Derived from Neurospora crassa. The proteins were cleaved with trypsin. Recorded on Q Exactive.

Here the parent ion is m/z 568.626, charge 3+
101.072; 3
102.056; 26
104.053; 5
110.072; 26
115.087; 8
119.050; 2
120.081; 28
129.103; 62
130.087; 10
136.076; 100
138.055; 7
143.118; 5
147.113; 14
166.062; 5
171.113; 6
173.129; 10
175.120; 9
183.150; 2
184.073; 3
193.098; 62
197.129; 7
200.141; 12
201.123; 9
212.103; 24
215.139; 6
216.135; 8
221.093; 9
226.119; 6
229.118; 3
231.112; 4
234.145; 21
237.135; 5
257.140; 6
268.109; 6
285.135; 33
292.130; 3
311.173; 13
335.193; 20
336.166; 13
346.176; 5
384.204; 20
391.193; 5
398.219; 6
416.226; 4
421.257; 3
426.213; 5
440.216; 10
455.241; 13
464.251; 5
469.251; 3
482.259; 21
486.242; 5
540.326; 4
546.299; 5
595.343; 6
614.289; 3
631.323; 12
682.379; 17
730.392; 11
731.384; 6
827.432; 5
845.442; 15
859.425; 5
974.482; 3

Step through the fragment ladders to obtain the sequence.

For precursor m/z 568.626 and charge 3+: neutral mass 1702.856 Da.

Stepping through the y ions from the C-terminus, beginning from water plus a proton (19.018):
y1 147.113: +128.095 = K
y2 234.145: +87.032 = S
y3 335.193: +101.048 = T
y4 482.259: +147.066 = F
y5 595.343: +113.084 = L/I
y6 682.379: +87.036 = S
y7 845.442: +163.063 = Y
y8 974.482: +129.040 = E
Whole peptide (MH+) minus the last y ion: 729.38 = an open gap

b ladder (N-terminus first), start = proton (1.007):
b2 221.093: +220.086 = tentatively G + Y, order unknown
b3 292.130: +71.037 = A
b ion 631.323: +339.193 = an open gap
b ion 730.392: +99.069 = V
b ion 859.425: +129.033 = E

Combined: <220.086>A<339.193>VEYSLFTSK. These steps give only the mass of each gap. Leu and Ile weigh the same, so both are written L.

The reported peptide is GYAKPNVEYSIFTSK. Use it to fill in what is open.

220.086 = GY (calculated 220.085)
339.193 = KPN (calculated 339.191)
The whole peptide comes to 1702.857 Da, against 1702.856 measured.

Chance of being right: 99%
Annotated peaks:
imm(E) 102.056
imm(F) 120.081
y1-H2O 129.103
y1-NH3 130.087
imm(Y) 136.076
y1 147.113
int(SI-CO) 173.129
a2 193.098
int(AK) 200.141
int(SI) 201.123
int(PN) 212.103
y2-H2O 216.135
b2 221.093
int(VE) 229.118
y2 234.145
b3 292.130
int(PNV) 311.173
y3 335.193
int(PNVE) 440.216
y4-H2O 464.251
y4 482.259
y5 595.343
b6-NH3 614.289
b6 631.323
y6 682.379
b7 730.392
y7-H2O 827.432
y7 845.442
b8 859.425
y8 974.482